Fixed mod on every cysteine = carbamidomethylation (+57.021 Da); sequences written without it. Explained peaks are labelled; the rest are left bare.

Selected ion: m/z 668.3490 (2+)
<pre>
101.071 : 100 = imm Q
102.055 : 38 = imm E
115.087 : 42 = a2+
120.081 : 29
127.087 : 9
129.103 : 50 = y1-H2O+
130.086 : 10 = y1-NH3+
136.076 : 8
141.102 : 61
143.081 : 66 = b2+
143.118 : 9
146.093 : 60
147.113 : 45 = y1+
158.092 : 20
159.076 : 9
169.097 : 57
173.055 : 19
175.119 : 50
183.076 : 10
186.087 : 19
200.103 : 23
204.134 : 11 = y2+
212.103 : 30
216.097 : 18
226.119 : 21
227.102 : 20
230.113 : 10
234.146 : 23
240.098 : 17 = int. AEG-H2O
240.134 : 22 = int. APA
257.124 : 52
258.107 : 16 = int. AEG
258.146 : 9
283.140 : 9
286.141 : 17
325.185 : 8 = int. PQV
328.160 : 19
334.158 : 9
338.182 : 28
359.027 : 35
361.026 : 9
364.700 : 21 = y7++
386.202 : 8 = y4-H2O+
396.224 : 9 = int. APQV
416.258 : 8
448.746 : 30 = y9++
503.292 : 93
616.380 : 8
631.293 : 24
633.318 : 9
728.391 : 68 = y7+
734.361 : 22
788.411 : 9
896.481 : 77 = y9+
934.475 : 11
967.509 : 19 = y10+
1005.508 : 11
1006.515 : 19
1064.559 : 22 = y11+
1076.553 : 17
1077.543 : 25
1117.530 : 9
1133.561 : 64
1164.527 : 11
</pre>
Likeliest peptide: AAEPAPAPQVAEGK, 99%
Elemental formula: C58H94N16O20; Theoretical neutral mass: 1334.6830 Da; Intensity explained: 40%; Protein: ATP synthase subunit beta (D9Q98_001519, A0A9D4U118); Position in protein: 38-51; Protein's organism: Chlorella vulgaris; Residues the ladder does not order: P6-A7, P8-E12

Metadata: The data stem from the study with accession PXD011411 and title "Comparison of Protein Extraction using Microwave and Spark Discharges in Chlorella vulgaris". The material is from Chlorella vulgaris. The sample: material: whole cells; treatment: spark discharge; extract: pellet; time: directly processed. The digesting enzyme was trypsin. Mass spectrometer Q Exactive, fragmentation HCD.